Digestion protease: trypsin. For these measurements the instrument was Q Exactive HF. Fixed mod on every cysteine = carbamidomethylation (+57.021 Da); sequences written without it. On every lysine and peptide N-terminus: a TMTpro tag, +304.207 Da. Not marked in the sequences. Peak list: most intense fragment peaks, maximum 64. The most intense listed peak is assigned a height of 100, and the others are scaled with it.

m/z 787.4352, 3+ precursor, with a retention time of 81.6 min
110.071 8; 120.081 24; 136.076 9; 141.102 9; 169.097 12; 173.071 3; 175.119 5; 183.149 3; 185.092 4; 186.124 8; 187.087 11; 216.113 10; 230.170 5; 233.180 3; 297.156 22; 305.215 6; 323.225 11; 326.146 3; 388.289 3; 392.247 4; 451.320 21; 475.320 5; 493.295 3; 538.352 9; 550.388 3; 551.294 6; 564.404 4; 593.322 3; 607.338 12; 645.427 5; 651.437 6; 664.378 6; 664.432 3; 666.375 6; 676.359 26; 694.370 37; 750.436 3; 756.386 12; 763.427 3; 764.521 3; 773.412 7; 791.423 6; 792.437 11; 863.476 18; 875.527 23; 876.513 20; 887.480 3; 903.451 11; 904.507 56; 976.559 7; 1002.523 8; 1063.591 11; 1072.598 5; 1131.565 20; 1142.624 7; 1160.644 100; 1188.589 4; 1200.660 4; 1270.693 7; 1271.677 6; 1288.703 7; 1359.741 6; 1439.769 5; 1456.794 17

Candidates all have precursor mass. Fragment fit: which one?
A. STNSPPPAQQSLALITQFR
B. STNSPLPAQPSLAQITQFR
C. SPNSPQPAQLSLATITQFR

B fits best.

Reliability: secure
Marked peaks: 175.119 is y1+, 551.294 is y4+, 664.378 is y5+, 792.437 is y6+, 863.476 is y7+, 976.559 is y8+, 1063.591 is y9+, 1160.644 is y10+, 1288.703 is y11+, 1359.741 is y12+, 1456.794 is y13+, 392.247 is b1+, 493.295 is b2+, 607.338 is b3+, 694.370 is b4+, 791.423 is b5+, 904.507 is b6+, 1072.598 is b8+, 1200.660 is b9+, 1142.624 is y10-H2O+, 1270.693 is y11-H2O+, 1271.677 is y11-NH3+, 1439.769 is y13-NH3+, 676.359 is b4-H2O+, 773.412 is b5-H2O+, 887.480 is b6-NH3+, 666.375 is a4+, 763.427 is a5+, 876.513 is a6+, 141.102 is int PA-CO, 169.097 is int PA, 185.092 is int SP, 297.156 is int PAQ, 120.081 is Imm-F, 305.215 is whole tag